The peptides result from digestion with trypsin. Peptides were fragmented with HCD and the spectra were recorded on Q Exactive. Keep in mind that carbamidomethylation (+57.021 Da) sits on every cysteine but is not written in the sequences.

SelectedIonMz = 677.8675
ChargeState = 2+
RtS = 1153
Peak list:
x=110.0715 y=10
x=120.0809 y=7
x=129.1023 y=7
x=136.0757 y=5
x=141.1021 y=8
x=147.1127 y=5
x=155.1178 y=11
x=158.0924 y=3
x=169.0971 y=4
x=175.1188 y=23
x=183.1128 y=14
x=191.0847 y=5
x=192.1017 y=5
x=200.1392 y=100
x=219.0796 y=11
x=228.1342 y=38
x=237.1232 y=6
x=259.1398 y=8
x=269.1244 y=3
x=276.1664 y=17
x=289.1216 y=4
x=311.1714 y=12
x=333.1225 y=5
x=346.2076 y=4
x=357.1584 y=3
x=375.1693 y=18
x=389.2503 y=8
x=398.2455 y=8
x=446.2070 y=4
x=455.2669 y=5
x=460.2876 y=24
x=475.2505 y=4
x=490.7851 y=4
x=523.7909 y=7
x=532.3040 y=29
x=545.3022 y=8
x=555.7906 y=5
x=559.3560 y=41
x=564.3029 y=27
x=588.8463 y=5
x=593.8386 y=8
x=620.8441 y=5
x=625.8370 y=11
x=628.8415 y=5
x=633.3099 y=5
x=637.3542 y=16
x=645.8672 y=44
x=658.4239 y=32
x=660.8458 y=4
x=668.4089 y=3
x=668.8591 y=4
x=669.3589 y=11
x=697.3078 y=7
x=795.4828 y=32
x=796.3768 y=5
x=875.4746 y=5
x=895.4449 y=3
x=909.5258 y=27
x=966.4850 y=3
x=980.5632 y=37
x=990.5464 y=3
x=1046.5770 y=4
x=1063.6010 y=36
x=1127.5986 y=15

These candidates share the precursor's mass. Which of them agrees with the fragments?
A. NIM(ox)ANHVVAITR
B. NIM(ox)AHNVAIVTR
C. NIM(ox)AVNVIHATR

A, which is NIM(ox)ANHVVAITR. Match counts for b and y ions: 22 for A, 16 for B and 12 for C.

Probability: 0.99
Labelled peaks: {"110.0715": "imm H", "158.0924": "y1-NH3", "175.1188": "y1", "191.0847": "M(ox)A-CO internal", "200.1392": "a2", "219.0796": "M(ox)A internal", "228.1342": "b2", "259.1398": "y2-NH3", "276.1664": "y2", "311.1714": "b3-CH4SO", "333.1225": "M(ox)AN internal", "357.1584": "b3-H2O", "375.1693": "b3", "389.2503": "y3", "398.2455": "y7++", "446.2070": "b4", "455.2669": "y8++", "460.2876": "y4", "490.7851": "y9++", "532.3040": "y10-CH4SO++", "555.7906": "y10-NH3++", "559.3560": "y5", "564.3029": "y10++", "588.8463": "y11-CH4SO++", "620.8441": "y11++", "633.3099": "b6-CH4SO", "645.8672": "parent-CH4SO++", "658.4239": "y6", "668.8591": "parent-H2O++", "669.3589": "parent-NH3++", "697.3078": "b6", "795.4828": "y7", "796.3768": "b7", "895.4449": "b8", "909.5258": "y8", "966.4850": "b9", "980.5632": "y9", "1063.6010": "y10-CH4SO", "1127.5986": "y10"}